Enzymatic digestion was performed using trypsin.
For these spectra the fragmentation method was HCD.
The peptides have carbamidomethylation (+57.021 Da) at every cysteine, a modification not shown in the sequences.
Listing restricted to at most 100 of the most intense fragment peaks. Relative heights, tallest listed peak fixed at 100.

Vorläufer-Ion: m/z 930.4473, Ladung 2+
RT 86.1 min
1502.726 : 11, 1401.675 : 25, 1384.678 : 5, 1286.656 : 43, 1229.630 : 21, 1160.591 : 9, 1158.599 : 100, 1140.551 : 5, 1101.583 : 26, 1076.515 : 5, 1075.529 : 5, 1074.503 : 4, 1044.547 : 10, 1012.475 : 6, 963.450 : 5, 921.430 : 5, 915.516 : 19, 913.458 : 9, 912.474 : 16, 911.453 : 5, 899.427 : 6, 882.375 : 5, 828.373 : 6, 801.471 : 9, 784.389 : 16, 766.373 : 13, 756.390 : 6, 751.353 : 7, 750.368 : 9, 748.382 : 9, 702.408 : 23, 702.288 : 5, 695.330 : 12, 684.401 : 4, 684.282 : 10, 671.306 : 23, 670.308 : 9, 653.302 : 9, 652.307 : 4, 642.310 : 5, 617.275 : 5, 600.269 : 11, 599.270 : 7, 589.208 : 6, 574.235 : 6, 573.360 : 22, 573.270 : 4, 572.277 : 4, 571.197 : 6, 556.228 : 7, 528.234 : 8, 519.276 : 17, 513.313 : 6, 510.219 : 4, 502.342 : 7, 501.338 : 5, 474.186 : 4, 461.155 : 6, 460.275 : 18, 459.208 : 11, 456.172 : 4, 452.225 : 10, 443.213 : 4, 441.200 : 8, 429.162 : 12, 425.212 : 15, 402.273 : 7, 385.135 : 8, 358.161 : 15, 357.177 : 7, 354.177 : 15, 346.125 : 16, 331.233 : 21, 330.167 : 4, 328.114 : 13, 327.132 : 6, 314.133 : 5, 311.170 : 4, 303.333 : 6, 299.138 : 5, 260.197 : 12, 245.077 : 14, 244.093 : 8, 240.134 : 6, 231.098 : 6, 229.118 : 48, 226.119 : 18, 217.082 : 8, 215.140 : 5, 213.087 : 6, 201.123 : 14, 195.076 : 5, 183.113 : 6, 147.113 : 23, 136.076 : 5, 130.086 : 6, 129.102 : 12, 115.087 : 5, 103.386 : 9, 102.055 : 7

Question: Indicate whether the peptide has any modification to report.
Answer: No, there is none to report.

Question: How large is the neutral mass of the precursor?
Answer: Neutral mass: 1858.880 Da; formula: (m/z − 1.00728) × 2.

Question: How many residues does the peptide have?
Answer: The peptide is 18 residues long.

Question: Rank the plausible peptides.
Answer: LDETDGAGGENVELEALK
Est. probability: 0.99

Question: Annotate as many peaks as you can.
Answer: 147.113 y1, 260.197 y2, 331.233 y3, 460.275 y4, 573.360 y5, 702.408 y6, 801.471 y7, 915.516 y8, 1044.547 y9, 1101.583 y10, 1158.599 y11, 1229.630 y12, 1286.656 y13, 1401.675 y14, 1502.726 y15, 229.118 b2, 358.161 b3, 459.208 b4, 574.235 b5, 702.288 b7, 129.102 y1-H2O, 130.086 y1-NH3, 684.401 y6-H2O, 1384.678 y14-NH3, 441.200 b4-H2O, 556.228 b5-H2O, 684.282 b7-H2O, 201.123 a2, 330.167 a3, 921.430 precursor-H2O²⁺, 213.087 internal ET-H2O, 217.082 internal TD, 231.098 internal ET, 244.093 internal EN, 245.077 internal DE, 328.114 internal DET-H2O, 346.125 internal DET, 443.213 internal ELEA, 102.055 immonium E

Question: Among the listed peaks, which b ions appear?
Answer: b2, b3, b4, b5 and b7.

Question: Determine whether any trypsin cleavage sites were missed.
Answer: None.

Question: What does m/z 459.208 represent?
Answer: At m/z 459.208 the ion is b4, which denotes the first 4 residues (LDET), charge 1+.